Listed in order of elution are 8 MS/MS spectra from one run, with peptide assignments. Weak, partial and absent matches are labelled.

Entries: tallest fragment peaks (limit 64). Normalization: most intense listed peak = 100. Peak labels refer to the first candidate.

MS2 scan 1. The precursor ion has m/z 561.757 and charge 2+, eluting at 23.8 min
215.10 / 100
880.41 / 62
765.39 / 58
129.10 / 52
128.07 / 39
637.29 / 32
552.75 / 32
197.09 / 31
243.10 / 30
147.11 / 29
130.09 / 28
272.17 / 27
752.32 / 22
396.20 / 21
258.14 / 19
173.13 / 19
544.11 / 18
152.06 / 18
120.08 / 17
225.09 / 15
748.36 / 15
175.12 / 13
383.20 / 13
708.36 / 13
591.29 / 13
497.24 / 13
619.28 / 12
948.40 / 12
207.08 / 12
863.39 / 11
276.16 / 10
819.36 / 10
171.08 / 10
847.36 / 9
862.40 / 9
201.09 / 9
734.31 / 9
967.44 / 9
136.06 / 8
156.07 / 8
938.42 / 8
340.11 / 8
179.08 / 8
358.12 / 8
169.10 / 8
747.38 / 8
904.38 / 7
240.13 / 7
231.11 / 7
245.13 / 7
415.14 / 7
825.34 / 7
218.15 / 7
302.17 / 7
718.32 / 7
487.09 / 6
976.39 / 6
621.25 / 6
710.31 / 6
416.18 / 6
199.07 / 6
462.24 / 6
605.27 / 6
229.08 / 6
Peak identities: 147.11: y1 +K; 276.16: y2 +E; 708.36: y5 +FRE; 765.39: y6 +G; 383.20: y6^2+; 880.41: y7 +D; 967.44: y8 +S; 156.07: b1 +(+26)-E; 243.10: b2 +S; 358.12: b3 +D; 415.14: b4 +G; 718.32: b6 +FR; 847.36: b7 +E; 976.39: b8 +E; 129.10: y1-H2O; 130.09: y1-NH3; 258.14: y2-H2O; 747.38: y6-H2O; 748.36: y6-NH3; 862.40: y7-H2O; 863.39: y7-NH3; 225.09: b2-H2O; 340.11: b3-H2O; 128.07: a1; 215.10: a2; 819.36: a7; 948.40: a8; 552.75: p-H2O^2+; 120.08: Imm-F
Assignment: (+26)-ESDGFREEK (prob. 90%)
Backbone bonds with an ion: 7 of 8
Neutral mass: 1121.499 Da
Order taken from the database: F5-R6

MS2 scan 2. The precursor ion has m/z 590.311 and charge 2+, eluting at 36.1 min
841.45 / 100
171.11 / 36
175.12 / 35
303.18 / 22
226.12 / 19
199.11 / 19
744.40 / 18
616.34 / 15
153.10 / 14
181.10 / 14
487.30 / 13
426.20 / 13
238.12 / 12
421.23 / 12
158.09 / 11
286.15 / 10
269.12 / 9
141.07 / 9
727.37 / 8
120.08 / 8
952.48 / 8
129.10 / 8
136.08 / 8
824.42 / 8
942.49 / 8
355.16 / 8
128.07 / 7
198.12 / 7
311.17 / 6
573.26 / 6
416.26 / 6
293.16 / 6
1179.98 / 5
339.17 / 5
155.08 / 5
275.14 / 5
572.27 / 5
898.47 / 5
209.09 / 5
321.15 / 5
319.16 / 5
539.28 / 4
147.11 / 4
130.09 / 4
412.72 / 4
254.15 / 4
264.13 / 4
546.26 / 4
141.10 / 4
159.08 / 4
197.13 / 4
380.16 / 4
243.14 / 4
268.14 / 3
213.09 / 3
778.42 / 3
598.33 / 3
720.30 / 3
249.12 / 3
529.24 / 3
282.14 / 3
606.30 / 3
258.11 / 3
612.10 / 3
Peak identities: 175.12: y1 +R; 303.18: y2 +Q; 416.26: y3 +I; 487.30: y4 +A; 616.34: y5 +E; 744.40: y6 +Q; 841.45: y7 +P; 421.23: y7^2+; 942.49: y8 +T; 141.07: b2 +(+26)-GG; 238.12: b3 +P; 339.17: b4 +T; 158.09: y1-NH3; 286.15: y2-NH3; 598.33: y5-H2O; 727.37: y6-NH3; 824.42: y7-NH3; 412.72: y7-NH3^2+; 321.15: b4-H2O; 546.26: b6-H2O; 311.17: a4; 155.08: int. GP; 171.11: int. PT-CO; 181.10: int. PT-H2O; 198.12: int. PQ-CO; 199.11: int. PT; 226.12: int. PQ; 258.11: int. QE; 355.16: int. PQE; 426.20: int. PQEA; 539.28: int. PQEAI
Assignment: (+26)-GGPTPQEAIQR (prob. 90%)
Backbone bonds with an ion: 9 of 10
Neutral mass: 1178.607 Da
Order taken from the database: G1-G2

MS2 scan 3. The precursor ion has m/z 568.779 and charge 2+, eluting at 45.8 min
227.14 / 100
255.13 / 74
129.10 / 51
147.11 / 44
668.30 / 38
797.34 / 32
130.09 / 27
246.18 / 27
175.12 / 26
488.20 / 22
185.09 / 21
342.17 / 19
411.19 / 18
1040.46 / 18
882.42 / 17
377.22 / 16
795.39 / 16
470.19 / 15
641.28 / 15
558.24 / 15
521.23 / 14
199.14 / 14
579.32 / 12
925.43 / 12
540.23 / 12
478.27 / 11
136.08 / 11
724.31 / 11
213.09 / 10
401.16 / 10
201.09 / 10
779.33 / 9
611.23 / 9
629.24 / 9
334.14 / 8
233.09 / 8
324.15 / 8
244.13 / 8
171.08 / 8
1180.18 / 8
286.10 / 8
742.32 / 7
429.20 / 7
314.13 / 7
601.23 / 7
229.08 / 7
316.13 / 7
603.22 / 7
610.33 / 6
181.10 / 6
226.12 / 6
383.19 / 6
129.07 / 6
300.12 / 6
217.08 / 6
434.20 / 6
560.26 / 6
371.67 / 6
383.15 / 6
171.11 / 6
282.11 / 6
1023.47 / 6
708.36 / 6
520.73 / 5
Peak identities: 147.11: y1 +K; 246.18: y2 +V; 377.22: y3 +M; 478.27: y4 +T; 579.32: y5 +T; 708.36: y6 +E; 795.39: y7 +S; 882.42: y8 +S; 255.13: b2 +(+26)-LD; 342.17: b3 +S; 429.20: b4 +S; 558.24: b5 +E; 129.10: y1-H2O; 130.09: y1-NH3; 324.15: b3-H2O; 411.19: b4-H2O; 540.23: b5-H2O; 641.28: b6-H2O; 742.32: b7-H2O; 227.14: a2; 560.26: p-NH3^2+; 217.08: int. SE; 233.09: int. TM; 316.13: int. TTM-H2O; 334.14: int. TTM
Assignment: (+26)-LDSSETTMVK (prob. 85%); else another sequence or form (prob. 15%)
Backbone bonds with an ion: 8 of 9
Neutral mass: 1135.543 Da
Order taken from the database: L1-D2

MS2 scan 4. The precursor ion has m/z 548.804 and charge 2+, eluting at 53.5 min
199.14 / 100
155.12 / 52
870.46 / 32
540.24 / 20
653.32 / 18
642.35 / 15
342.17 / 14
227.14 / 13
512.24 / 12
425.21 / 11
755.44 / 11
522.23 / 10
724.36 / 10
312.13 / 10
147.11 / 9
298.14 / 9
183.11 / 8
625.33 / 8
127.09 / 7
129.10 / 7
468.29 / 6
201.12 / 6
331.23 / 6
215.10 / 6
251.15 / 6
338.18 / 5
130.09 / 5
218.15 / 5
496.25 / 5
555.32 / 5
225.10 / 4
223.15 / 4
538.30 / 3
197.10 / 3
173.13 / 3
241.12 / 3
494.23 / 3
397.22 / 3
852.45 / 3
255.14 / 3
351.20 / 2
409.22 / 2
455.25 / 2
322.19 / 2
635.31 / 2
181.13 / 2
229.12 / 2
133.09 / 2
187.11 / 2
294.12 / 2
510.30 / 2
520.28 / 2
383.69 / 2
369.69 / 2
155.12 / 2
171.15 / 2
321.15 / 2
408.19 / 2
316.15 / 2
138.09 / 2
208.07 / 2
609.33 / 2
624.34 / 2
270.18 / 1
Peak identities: 147.11: y1 +K; 218.15: y2 +A; 331.23: y3 +L; 468.29: y4 +H; 555.32: y5 +S; 642.35: y6 +S; 755.44: y7 +L; 870.46: y8 +D; 227.14: b2 +(+26)-TV; 342.17: b3 +D; 455.25: b4 +L; 383.69: b7^2+ +SSH; 129.10: y1-H2O; 130.09: y1-NH3; 201.12: y2-NH3; 538.30: y5-NH3; 624.34: y6-H2O; 625.33: y6-NH3; 852.45: y8-H2O; 199.14: a2; 187.11: int. VD-CO; 197.10: int. SH-CO; 215.10: int. VD; 223.15: int. HL-CO; 225.10: int. SH; 229.12: int. DL; 251.15: int. HL; 294.12: int. SSH-H2O; 298.14: int. DLS-H2O; 312.13: int. SSH; 316.15: int. DLS; 322.19: int. HLA; 338.18: int. SHL; 409.22: int. SHLA; 425.21: int. LSSH
Assignment: (+26)-TVDLSSHLAK (prob. 85%); else another sequence or form (prob. 15%)
Backbone bonds with an ion: 8 of 9
Neutral mass: 1095.593 Da
Order taken from the database: T1-V2

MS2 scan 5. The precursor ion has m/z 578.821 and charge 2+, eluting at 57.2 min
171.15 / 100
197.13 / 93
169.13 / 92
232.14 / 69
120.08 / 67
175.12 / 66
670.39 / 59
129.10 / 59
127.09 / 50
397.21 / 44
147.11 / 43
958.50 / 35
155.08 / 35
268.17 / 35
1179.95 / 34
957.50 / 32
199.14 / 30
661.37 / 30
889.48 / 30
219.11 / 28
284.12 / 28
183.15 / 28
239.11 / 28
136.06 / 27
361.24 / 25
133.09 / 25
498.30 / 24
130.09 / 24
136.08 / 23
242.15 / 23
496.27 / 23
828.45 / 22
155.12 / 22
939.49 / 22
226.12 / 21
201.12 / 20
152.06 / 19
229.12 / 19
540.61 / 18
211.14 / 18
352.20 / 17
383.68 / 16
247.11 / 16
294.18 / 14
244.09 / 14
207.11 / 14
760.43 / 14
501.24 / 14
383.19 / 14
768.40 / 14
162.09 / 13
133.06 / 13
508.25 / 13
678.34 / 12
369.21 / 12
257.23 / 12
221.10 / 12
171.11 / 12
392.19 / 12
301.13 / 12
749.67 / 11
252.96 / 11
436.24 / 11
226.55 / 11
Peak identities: 147.11: y1 +K; 361.24: y3 +TL; 498.30: y4 +H; 661.37: y5 +Y; 760.43: y6 +V; 889.48: y7 +E; 197.13: b2 +(+26)-LG; 268.17: b3 +A; 397.21: b4 +E; 496.27: b5 +V; 129.10: y1-H2O; 130.09: y1-NH3; 436.24: y7-H2O^2+; 169.13: a2; 369.21: a4; 352.20: int. HTL; 501.24: int. VYHT; 136.08: Imm-Y
Assignment: (+26)-LGAEVYHTLK (prob. 85%); else another sequence or form (prob. 15%)
Backbone bonds with an ion: 7 of 9
Neutral mass: 1155.627 Da
Order taken from the database: L1-G2, T8-L9

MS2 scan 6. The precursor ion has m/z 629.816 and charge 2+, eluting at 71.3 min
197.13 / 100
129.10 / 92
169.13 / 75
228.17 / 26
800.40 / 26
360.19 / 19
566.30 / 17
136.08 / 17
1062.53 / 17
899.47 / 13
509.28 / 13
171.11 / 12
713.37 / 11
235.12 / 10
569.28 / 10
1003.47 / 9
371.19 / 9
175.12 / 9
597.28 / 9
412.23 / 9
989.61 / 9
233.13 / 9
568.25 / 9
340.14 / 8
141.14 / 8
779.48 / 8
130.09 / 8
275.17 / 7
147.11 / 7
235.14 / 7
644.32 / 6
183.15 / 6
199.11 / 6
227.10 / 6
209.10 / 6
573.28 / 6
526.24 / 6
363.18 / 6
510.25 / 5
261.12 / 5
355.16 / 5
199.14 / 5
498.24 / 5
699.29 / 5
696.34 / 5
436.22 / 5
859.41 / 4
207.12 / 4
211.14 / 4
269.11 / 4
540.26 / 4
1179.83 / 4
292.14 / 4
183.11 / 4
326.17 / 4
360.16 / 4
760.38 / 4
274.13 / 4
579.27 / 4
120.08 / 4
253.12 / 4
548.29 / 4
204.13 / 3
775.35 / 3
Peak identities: 147.11: y1 +K; 436.22: y4 +MAS; 573.28: y5 +H; 644.32: y6 +A; 775.35: y7 +M; 1003.47: y9 +DL; 371.19: b3 +(cam)-VVD; 130.09: y1-NH3; 129.10: a1; 228.17: a2; 340.14: int. MAH; 360.16: int. DLM
Assignment: (cam)-VVDLMAHMASK (prob. 70%); else another sequence or form (prob. 30%)
Neutral mass: 1257.617 Da

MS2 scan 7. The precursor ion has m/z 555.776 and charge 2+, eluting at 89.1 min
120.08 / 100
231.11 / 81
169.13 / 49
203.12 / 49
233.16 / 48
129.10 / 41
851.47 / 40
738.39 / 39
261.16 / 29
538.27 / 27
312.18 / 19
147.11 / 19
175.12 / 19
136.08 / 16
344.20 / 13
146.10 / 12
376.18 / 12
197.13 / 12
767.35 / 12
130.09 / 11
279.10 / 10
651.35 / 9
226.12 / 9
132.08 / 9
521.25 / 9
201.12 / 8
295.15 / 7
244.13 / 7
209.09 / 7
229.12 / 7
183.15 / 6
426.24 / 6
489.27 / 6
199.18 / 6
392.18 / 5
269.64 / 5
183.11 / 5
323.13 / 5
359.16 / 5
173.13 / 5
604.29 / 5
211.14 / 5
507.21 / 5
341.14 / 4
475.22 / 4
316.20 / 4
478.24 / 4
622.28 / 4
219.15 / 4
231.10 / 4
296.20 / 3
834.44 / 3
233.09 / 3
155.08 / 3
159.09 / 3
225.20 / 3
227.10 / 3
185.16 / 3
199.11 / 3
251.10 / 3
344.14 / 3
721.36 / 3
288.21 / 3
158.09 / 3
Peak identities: 147.11: y1 +K; 261.16: y2 +N; 376.18: y3 +D; 489.27: y4 +I; 604.29: y5 +D; 767.35: y6 +Y; 231.11: b2 +(+26)-FG; 344.20: b3 +I; 622.28: b5 +YD; 129.10: y1-H2O; 130.09: y1-NH3; 244.13: y2-NH3; 359.16: y3-NH3; 146.10: a1; 203.12: a2; 316.20: a3; 201.12: int. DI-CO; 229.12: int. DI; 251.10: int. YD-CO; 279.10: int. YD; 344.14: int. DID; 392.18: int. IYD; 507.21: int. YDID; 120.08: Imm-F; 136.08: Imm-Y
Assignment: (+26)-FGIYDIDNK (prob. 85%); else another sequence or form (prob. 15%)
Backbone bonds with an ion: 7 of 8
Neutral mass: 1109.537 Da
Order taken from the database: F1-G2

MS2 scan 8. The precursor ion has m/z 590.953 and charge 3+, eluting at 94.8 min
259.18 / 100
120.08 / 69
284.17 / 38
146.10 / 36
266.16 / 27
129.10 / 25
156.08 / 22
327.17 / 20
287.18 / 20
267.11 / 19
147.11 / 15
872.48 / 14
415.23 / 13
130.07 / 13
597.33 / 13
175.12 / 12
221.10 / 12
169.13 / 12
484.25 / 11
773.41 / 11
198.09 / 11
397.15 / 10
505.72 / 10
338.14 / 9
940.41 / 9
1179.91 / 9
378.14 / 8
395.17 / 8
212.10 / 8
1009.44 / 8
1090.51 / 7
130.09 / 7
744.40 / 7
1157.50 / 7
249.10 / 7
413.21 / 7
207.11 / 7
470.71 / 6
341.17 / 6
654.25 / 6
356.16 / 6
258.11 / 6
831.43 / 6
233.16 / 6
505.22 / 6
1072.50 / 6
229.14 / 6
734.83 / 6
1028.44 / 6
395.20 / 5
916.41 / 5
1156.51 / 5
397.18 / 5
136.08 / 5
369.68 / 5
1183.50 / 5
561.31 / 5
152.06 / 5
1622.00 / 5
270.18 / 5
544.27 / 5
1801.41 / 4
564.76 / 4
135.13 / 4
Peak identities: 147.11: y1 +K; 284.17: y2 +H; 413.21: y3 +E; 207.11: y3^2+; 484.25: y4 +A; 597.33: y5 +L; 744.40: y6 +F; 831.43: y7 +S; 1090.51: y10 +GSD; 287.18: b2 +(+26)-FL; 415.23: b3 +Q; 544.27: b4 +E; 341.17: b5^2+ +H; 369.68: b6^2+ +G; 940.41: b8 +SD; 470.71: b8^2+; 129.10: y1-H2O; 130.09: y1-NH3; 266.16: y2-H2O; 395.20: y3-H2O; 1072.50: y10-H2O; 1009.44: b9-H2O; 505.22: b9-H2O^2+; 1156.51: b10-H2O; 146.10: a1; 259.18: a2; 249.10: int. EH-H2O; 258.11: int. QE; 267.11: int. EH; 338.14: int. AEH; 395.17: int. QEH; 397.15: int. HGSD; 120.08: Imm-F; 1157.50: b10-H2O M+1
Assignment: (+26)-FLQEHGSDSFLAEHK (prob. 85%); else another sequence or form (prob. 15%)
Backbone bonds with an ion: 12 of 14
Neutral mass: 1769.837 Da
Order taken from the database: F1-L2, S7-D8

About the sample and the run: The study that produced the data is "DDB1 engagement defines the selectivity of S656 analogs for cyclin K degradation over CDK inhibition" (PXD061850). Species: Homo sapiens. Conditions of this sample: strain: OCI-AML5; material: cells. Protein cleavage by trypsin. Acquisition: HCD on Q Exactive HF.